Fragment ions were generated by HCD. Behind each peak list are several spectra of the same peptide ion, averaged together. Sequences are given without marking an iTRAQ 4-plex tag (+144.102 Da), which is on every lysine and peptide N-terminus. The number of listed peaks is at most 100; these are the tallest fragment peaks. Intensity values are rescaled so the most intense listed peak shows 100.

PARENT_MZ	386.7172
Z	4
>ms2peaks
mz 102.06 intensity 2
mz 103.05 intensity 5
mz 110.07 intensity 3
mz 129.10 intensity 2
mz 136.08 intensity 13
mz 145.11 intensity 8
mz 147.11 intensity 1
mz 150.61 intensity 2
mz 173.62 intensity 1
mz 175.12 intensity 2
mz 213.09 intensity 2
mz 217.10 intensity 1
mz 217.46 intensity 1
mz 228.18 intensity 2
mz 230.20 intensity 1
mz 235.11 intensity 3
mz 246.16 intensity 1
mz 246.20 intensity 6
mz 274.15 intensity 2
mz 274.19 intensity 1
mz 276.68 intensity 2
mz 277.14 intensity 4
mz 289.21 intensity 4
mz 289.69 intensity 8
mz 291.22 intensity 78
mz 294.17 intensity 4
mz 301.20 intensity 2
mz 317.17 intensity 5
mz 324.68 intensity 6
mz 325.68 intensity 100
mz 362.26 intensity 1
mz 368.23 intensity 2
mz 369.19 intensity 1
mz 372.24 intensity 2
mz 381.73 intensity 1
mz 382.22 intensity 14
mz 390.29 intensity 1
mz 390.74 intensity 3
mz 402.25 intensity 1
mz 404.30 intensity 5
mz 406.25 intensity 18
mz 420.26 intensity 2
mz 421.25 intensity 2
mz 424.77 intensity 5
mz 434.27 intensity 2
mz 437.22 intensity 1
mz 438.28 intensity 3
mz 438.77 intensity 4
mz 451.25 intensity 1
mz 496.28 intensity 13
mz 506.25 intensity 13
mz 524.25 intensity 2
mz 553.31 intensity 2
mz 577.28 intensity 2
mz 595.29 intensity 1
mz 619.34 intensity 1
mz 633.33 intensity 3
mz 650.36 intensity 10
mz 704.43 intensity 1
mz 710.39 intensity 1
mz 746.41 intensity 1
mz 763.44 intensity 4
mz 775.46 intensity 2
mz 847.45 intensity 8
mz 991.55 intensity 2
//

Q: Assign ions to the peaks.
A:
- 291.22: y(1)
- 406.25: y(2)
- 553.31: y(3)
- 438.28: b(2)
- 650.36: b(4)
- 325.68: b(4)^2
- 217.46: b(4)^3
- 763.44: b(5)
- 382.22: b(5)^2
- 438.77: b(6)^2
- 991.55: b(7)
- 496.28: b(7)^2
- 274.19: y(1)-NH3
- 420.26: b(2)-H2O
- 421.25: b(2)-NH3
- 633.33: b(4)-NH3
- 317.17: b(4)-NH3^2
- 746.41: b(5)-NH3
- 213.09: internal PD
- 369.19: internal RPD
- 110.07: immonium H
- 145.11: cleaved tag

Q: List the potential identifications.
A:
1) HRPDLIDFDK - 0.99

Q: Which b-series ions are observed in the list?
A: b2, b4, b5, b6 and b7.

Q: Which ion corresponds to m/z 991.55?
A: Assignment for m/z 991.55: b(7), i.e. the first 7 residues (HRPDLID), charge 1+.

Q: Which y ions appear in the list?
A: y1, y2 and y3.